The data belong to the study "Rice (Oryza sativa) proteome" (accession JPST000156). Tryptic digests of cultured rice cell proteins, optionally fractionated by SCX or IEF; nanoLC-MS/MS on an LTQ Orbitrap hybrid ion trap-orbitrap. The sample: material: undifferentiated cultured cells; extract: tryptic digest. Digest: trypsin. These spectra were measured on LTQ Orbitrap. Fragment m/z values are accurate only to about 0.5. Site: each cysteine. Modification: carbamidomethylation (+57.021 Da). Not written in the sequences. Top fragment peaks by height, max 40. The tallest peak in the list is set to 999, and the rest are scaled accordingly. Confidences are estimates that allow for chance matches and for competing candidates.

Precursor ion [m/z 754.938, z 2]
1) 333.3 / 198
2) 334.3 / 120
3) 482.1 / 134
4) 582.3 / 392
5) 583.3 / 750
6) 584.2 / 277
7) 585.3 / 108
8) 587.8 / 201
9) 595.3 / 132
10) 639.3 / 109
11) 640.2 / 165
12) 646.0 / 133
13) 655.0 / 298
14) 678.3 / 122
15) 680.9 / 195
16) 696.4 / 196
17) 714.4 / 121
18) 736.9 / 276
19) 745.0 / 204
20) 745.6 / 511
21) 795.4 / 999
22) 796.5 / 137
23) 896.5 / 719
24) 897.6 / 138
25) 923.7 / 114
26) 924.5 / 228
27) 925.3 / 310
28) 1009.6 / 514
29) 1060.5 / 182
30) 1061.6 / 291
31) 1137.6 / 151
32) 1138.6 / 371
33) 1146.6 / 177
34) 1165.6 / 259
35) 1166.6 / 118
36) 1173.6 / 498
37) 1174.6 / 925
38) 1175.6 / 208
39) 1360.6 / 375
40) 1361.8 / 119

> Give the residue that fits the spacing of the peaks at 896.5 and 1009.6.
The separation is 113.1, consistent with leucine or isoleucine (L/I) at residue mass 113.1.

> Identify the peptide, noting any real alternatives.
SLGLELTPLHTSIK
Certainty: 0.99
Lower-ranked matches: -

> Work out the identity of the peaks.
482.1: b5-H2O; 582.3: b11 2+; 585.3: y5 or a6; 595.3: b6-H2O; 646.0: y12-H2O 2+; 655.0: y12 2+; 696.4: b7-H2O; 714.4: b7; 745.6: parent-H2O 2+; 795.4: y7; 796.5: y7 isotope; 896.5: y8; 897.6: y8 isotope; 924.5: b9; 1009.6: y9; 1061.6: b10; 1138.6: y10

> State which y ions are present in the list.
y7, y8, y9, y10 and y12.

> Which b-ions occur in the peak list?
b7, b9, b10 and b11.

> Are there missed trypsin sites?
None were missed.